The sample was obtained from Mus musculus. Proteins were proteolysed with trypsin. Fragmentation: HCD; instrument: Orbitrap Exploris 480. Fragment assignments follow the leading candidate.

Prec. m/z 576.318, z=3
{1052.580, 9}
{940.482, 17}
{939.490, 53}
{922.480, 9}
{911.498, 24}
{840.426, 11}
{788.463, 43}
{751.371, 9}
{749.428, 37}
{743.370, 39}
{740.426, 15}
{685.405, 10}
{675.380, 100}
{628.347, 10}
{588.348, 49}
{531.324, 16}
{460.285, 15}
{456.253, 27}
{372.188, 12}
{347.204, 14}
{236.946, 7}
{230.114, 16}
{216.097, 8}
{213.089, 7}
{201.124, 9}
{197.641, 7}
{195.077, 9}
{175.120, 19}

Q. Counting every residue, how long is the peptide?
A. 16 amino acid residues.

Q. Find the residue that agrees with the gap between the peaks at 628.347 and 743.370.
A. Gap 115.023: aspartate (D), residue mass 115.027.

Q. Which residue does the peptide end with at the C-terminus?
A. R (arginine).

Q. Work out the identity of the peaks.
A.
* 175.120 = y1
* 347.204 = y3
* 460.285 = y4
* 531.324 = y5
* 588.348 = y6
* 675.380 = y7
* 788.463 = y8
* 749.428 = y14++
* 230.114 = b2
* 628.347 = b5
* 743.370 = b6
* 372.188 = b6++
* 840.426 = b7
* 939.490 = b8
* 1052.580 = b9
* 740.426 = y14-H2O++
* 213.089 = b2-NH3
* 911.498 = a8
* 201.124 = internal LS
* 216.097 = internal SGA

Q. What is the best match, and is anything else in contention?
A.
  TQELRDPVLSGAIATR - 0.99

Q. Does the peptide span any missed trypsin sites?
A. 1 missed, following R5.

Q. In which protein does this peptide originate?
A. Choline/ethanolamine kinase (Chkb, O55229), residues 155 to 170.

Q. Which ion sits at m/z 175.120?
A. The ion at m/z 175.120 is y1, corresponding to the last residue (R), charge 1+.

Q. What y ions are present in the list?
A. y1, y3, y4, y5, y6, y7, y8 and y14.